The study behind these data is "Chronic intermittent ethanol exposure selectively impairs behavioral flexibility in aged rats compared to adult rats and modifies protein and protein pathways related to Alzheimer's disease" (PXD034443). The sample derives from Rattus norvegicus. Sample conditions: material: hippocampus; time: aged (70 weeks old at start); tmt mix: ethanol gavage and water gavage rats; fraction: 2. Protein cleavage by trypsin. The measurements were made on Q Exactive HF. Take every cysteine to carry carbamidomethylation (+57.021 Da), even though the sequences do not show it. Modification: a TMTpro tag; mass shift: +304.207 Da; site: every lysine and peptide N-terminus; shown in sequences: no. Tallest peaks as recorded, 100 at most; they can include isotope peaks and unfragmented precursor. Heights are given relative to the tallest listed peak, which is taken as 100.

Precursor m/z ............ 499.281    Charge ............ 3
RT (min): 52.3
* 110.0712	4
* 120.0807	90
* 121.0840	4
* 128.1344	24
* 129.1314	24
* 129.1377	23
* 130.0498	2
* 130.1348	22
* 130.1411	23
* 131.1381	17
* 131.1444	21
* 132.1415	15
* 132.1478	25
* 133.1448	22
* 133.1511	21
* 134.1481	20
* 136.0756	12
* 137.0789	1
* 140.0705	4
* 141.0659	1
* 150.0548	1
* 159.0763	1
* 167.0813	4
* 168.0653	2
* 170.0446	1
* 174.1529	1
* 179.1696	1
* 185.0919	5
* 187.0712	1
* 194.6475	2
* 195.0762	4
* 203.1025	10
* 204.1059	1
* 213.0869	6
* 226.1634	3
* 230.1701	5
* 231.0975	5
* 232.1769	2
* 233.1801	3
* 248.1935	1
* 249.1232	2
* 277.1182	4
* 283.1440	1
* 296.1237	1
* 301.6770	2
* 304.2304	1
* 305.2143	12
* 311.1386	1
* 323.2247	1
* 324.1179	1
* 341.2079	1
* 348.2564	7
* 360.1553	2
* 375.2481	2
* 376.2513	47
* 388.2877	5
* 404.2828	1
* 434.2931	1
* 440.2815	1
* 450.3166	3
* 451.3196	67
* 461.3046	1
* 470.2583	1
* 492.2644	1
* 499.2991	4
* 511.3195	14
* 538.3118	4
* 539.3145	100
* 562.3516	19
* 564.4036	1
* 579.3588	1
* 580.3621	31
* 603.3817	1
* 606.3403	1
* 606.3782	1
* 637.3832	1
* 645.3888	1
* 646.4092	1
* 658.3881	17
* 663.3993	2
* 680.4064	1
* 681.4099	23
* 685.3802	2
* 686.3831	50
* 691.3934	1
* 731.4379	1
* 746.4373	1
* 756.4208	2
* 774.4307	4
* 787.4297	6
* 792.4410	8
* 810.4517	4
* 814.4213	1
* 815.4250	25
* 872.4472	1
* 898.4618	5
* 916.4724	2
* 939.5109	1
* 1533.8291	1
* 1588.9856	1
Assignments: 539.3145 is b2; 120.0807 is imm F; 451.3196 is y1; 686.3831 is b3; 376.2513 is b1; 580.3621 is y2; 132.1478 is reporter ion; 815.4250 is b4; 128.1344 is reporter ion; 129.1314 is reporter ion; 129.1377 is reporter ion; 681.4099 is y3; 130.1411 is reporter ion; 133.1448 is reporter ion; 130.1348 is reporter ion; 133.1511 is reporter ion; 131.1444 is reporter ion; 134.1481 is reporter ion; 562.3516 is y2-H2O; 658.3881 is a3; 131.1381 is reporter ion; 132.1415 is reporter ion; 511.3195 is a2; 136.0756 is imm Y; 305.2143 is tag ion; 203.1025 is ET-CO internal; 792.4410 is y4-H2O; 348.2564 is a1; 213.0869 is ET-H2O internal; 787.4297 is a4; 898.4618 is b5-H2O; 231.0975 is ET internal; 277.1182 is FE internal; 121.0840 is imm F isotope; 810.4517 is y4; 226.1634 is y1²⁺; 916.4724 is b5; 663.3993 is y3-H2O; 249.1232 is FE-CO internal; 283.1440 is YF-CO internal; 341.2079 is y3²⁺; 311.1386 is YF internal; 204.1059 is ET-CO internal isotope; 939.5109 is y5-H2O; 137.0789 is imm Y isotope; 470.2583 is y5-H2O²⁺; 434.2931 is y1-NH3
Best match: AYFETEK (prob. 0.99)
Modified residues: only the fixed ones
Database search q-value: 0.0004
Order not shown by the fragments: none